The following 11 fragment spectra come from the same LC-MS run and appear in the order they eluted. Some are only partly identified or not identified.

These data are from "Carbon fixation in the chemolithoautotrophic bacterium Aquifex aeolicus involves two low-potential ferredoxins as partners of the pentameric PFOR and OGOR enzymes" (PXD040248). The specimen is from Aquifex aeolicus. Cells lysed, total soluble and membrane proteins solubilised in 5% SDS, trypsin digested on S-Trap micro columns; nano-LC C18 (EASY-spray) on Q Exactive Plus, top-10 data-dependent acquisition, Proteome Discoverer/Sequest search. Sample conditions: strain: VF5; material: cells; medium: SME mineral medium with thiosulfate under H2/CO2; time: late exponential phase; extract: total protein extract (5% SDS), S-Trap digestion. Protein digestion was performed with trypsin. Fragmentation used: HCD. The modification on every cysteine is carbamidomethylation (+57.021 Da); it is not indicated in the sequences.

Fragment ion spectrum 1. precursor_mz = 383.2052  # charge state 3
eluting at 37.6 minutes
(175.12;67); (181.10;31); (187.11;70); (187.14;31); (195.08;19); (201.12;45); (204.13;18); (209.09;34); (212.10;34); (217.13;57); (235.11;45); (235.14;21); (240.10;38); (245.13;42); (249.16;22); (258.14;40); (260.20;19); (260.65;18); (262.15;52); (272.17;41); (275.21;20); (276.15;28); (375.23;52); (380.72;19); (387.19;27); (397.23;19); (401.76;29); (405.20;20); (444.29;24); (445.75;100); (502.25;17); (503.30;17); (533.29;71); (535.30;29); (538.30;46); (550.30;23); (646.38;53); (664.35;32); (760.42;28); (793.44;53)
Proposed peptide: EQPFIKEEK - confident
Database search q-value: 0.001 | Protein match: Elongation factor Ts (tsf, O66930) | Order taken from the database: E1-Q2, E8-K9
Identified fragments: 240.10 [b2-H2O], 258.14 [y2-H2O], 276.15 [y2], 387.19 [y3-H2O], 397.23 [y6++], 405.20 [y3], 445.75 [y7++], 533.29 [y4], 646.38 [y5], 793.44 [y6]

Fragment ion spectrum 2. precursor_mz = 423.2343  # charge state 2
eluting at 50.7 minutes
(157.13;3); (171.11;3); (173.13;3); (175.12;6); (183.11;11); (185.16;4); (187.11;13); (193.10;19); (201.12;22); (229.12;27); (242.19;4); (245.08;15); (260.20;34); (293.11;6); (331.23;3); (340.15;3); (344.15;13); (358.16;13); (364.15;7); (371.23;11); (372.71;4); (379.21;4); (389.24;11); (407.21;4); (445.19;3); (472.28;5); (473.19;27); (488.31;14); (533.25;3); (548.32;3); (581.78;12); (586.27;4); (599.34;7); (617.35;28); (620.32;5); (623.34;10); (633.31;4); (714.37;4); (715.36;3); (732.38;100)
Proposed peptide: IDEVEIK - confident
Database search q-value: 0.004 | Protein match: Uncharacterized protein aq_142 (aq_142, O66537) | Order taken from the database: I6-K7
Identified fragments: 201.12 [a2], 229.12 [b2], 242.19 [y2-H2O], 245.08 [internal-DE], 260.20 [y2], 340.15 [b3-H2O], 344.15 [internal-DEV], 358.16 [b3], 371.23 [y3-H2O], 389.24 [y3], 473.19 [internal-DEVE], 488.31 [y4], 586.27 [b5], 599.34 [y5-H2O], 617.35 [y5], 714.37 [y6-H2O], 715.36 [y6-NH3], 732.38 [y6]

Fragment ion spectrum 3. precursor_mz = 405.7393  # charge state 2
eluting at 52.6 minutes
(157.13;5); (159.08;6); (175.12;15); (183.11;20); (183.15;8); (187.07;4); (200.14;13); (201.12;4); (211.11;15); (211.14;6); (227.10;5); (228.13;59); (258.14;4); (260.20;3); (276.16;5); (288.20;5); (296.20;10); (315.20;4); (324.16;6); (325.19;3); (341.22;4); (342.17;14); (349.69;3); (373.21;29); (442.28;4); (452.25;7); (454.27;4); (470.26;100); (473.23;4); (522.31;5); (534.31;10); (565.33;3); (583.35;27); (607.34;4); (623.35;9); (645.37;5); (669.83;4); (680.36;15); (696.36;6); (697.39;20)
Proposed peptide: LNLPPEK - tentative; else LNIPPEK - tentative
The I/L forms fit the peaks equally well.
Identified fragments, assuming the first: 183.15 [internal-LP-CO], 200.14 [a2], 211.11 [b2-NH3], 211.14 [internal-LP], 227.10 [internal-PE], 228.13 [b2], 258.14 [y2-H2O], 276.16 [y2], 324.16 [internal-PPE], 325.19 [internal-NLP], 341.22 [b3], 373.21 [y3], 452.25 [y4-H2O], 470.26 [y4], 565.33 [y5-H2O], 583.35 [y5], 680.36 [y6-NH3], 697.39 [y6]

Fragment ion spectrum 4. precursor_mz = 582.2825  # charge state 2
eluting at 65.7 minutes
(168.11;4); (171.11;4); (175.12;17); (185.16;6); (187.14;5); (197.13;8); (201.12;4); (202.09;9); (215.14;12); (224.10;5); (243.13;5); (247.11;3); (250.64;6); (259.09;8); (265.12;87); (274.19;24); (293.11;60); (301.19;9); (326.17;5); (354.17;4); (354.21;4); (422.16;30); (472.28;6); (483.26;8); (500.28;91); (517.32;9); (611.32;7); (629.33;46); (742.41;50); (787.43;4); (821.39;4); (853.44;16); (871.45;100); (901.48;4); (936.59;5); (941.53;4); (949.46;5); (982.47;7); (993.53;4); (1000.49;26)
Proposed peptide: YEEIEPEVR - confident
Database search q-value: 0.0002 | Protein match: Histidinol dehydrogenase (hisD, O66976) | Order taken from the database: P6-E7
Identified fragments: 175.12 [y1], 215.14 [internal-EI-CO], 243.13 [internal-EI], 250.64 [y4++], 259.09 [internal-EE], 265.12 [a2], 274.19 [y2], 293.11 [b2], 326.17 [internal-PEV], 422.16 [b3], 483.26 [y4-NH3], 500.28 [y4], 611.32 [y5-H2O], 629.33 [y5], 742.41 [y6], 853.44 [y7-H2O], 871.45 [y7], 1000.49 [y8]

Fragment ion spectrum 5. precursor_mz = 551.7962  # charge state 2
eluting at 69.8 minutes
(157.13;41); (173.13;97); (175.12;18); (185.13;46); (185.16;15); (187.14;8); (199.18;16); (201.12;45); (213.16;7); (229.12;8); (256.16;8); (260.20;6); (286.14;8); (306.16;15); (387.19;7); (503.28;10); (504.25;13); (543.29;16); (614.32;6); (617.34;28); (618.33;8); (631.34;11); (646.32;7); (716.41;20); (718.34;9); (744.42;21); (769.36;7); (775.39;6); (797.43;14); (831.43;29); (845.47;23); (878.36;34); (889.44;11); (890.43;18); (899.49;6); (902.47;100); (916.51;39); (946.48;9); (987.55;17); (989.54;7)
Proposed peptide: TVADVLNTGGR - confident
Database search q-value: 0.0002 | Protein match: Probable cytosol aminopeptidase (pepA, O67868) | Order taken from the database: T1-V2, N7-G10
Identified fragments: 173.13 [a2], 175.12 [y1], 185.16 [internal-VL-CO], 201.12 [b2], 213.16 [internal-VL], 286.14 [internal-VAD], 387.19 [b4], 504.25 [y5], 543.29 [prec-NH3++], 617.34 [y6], 716.41 [y7], 831.43 [y8], 902.47 [y9]

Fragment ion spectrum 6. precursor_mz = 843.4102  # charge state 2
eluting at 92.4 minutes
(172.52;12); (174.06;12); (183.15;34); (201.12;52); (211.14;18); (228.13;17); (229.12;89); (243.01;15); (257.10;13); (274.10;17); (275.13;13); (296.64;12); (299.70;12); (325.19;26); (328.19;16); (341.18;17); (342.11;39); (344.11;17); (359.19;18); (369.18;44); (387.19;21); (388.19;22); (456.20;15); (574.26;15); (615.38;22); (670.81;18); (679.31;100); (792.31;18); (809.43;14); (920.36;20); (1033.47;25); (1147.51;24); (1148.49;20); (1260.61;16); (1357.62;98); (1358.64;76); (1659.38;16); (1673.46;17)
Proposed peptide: DLVPLNIQSCTHCK via the M+1 peak - fairly confident
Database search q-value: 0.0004 | Protein match: Fumarate reductase iron-sulfur subunit (frdB2, O66892) | Order taken from the database: D1-L2, P4-L5, S9-K14
Identified fragments: 183.15 [internal-PL-CO], 201.12 [a2], 211.14 [internal-PL], 228.13 [internal-LN], 229.12 [b2], 325.19 [internal-PLN], 328.19 [b3], 574.26 [y9++], 670.81 [y11-NH3++], 679.31 [y11++], 792.31 [y6], 920.36 [y7], 1033.47 [y8], 1147.51 [y9], 1357.62 [y11]

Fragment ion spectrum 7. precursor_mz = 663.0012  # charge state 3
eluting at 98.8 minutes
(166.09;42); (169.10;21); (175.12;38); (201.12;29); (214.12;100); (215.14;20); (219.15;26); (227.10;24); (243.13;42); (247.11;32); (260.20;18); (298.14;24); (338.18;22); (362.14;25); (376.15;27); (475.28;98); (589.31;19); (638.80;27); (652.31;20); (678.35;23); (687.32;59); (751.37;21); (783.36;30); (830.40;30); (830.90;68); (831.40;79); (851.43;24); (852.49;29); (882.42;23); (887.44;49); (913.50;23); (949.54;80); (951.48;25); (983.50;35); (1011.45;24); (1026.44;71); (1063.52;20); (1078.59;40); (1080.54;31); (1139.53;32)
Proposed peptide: VNISLSPHIGAN[Deamidated]TYESQR - fairly confident
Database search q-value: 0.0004 | Protein match: D-3-phosphoglycerate dehydrogenase (serA, O67741) | Order taken from the database: V1-N2, S4-S6, G10-N12, T13-Q17
Identified fragments: 175.12 [y1], 214.12 [b2], 638.80 [y11++], 687.32 [y12++], 783.36 [y6], 830.90 [y15++], 831.40 [y15++ isotope], 887.44 [y16++], 1026.44 [y9], 1139.53 [y10]

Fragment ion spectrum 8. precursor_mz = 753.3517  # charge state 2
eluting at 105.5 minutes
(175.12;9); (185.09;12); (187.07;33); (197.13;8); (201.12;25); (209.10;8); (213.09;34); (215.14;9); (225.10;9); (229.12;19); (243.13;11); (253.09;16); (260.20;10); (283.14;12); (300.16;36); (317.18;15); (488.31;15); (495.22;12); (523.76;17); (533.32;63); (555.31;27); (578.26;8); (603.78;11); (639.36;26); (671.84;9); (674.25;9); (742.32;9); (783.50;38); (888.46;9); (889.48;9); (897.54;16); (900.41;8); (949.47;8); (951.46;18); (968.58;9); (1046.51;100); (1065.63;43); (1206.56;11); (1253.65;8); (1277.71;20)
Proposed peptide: GELCPECTADLLK - confident
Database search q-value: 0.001 | Protein match: Adenosylmethionine-8-amino-7-oxononanoate aminotransferase (bioA, O66557) | Order taken from the database: G1-E2, E6-A9, D10-L11, L12-K13
Identified fragments: 187.07 [b2], 260.20 [y2], 300.16 [b3], 488.31 [y4], 523.76 [y9++], 603.78 [y10++], 674.25 [internal-PECTAD], 949.47 [y8], 1046.51 [y9], 1206.56 [y10]

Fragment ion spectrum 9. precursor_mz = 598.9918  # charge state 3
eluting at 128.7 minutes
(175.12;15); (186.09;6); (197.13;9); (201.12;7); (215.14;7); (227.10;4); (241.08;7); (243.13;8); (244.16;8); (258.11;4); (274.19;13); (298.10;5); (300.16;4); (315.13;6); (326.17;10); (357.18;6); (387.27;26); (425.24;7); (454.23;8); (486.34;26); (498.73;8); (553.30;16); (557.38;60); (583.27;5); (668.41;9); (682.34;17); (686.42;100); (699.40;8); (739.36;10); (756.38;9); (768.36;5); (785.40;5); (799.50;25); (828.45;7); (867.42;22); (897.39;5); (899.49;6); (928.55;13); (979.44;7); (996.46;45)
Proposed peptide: VPEVQEGQEIEAVLVR - confident
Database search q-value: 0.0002 | Protein match: Small ribosomal subunit protein bS1 (rpsA, O67462) | Order taken from the database: V1-P2
Identified fragments: 175.12 [y1], 186.09 [internal-GQ], 197.13 [b2], 215.14 [internal-EI-CO], 227.10 [internal-PE], 243.13 [internal-EI], 258.11 [internal-QE], 274.19 [y2], 300.16 [internal-EAV], 315.13 [internal-QEG], 326.17 [b3], 357.18 [internal-EVQ], 387.27 [y3], 425.24 [b4], 454.23 [internal-PEVQ], 486.34 [y4], 553.30 [b5], 557.38 [y5], 668.41 [y6-H2O], 682.34 [b6], 686.42 [y6], 739.36 [b7], 799.50 [y7], 867.42 [b8], 928.55 [y8], 979.44 [b9-NH3], 996.46 [b9]

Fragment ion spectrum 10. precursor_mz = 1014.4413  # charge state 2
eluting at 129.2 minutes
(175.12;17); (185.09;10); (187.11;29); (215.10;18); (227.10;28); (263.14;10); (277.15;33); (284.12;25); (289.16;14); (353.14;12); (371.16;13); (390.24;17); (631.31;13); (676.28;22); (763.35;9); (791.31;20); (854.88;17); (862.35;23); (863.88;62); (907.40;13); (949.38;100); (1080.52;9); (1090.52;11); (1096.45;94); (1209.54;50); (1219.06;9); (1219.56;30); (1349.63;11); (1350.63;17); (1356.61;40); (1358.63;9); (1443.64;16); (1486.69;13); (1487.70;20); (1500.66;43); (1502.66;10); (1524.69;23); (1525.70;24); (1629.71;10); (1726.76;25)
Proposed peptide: DVSPEGSFLFSADEEENR - confident
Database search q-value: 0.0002 | Protein match: ATPase dynein-related AAA domain-containing protein (aq_2011, O67811) | Order taken from the database: D1-V2
Identified fragments: 175.12 [y1], 185.09 [internal-SP], 187.11 [a2], 215.10 [b2], 227.10 [internal-PE], 284.12 [b3-H2O], 289.16 [y2], 371.16 [internal-SPEG], 631.31 [internal-PEGSFL], 676.28 [y5], 791.31 [y6], 854.88 [y15-H2O++], 862.35 [y7], 863.88 [y15++], 907.40 [y16++], 949.38 [y8], 1096.45 [y9], 1209.54 [y10], 1219.56 [b12-H2O], 1356.61 [y11], 1443.64 [y12], 1500.66 [y13], 1629.71 [y14], 1726.76 [y15]

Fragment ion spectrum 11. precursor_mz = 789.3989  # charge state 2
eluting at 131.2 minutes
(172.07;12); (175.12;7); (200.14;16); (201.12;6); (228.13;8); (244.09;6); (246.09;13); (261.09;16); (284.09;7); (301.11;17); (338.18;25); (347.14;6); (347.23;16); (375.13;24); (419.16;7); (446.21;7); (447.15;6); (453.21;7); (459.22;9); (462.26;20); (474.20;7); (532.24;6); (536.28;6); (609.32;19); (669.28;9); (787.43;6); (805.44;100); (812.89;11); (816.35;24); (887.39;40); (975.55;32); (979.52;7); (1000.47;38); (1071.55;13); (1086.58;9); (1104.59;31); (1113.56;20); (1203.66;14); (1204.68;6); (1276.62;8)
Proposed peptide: GGMEVEGIPVFN[Deamidated]TVK - confident
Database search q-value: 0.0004 | Protein match: Succinate--CoA ligase [ADP-forming] subunit alpha (sucD, O67547) | Order taken from the database: G1-M3, G7-I8, P9-V10, T13-K15
Identified fragments: 201.12 [internal-TV], 246.09 [b3], 261.09 [internal-ME], 347.14 [a4], 347.23 [y3], 375.13 [b4], 446.21 [a5], 459.22 [internal-PVFN[Deamidated]], 462.26 [y4], 474.20 [b5], 609.32 [y5], 787.43 [y7-H2O], 805.44 [y7], 975.55 [y9], 1086.58 [y10-H2O], 1104.59 [y10], 1203.66 [y11]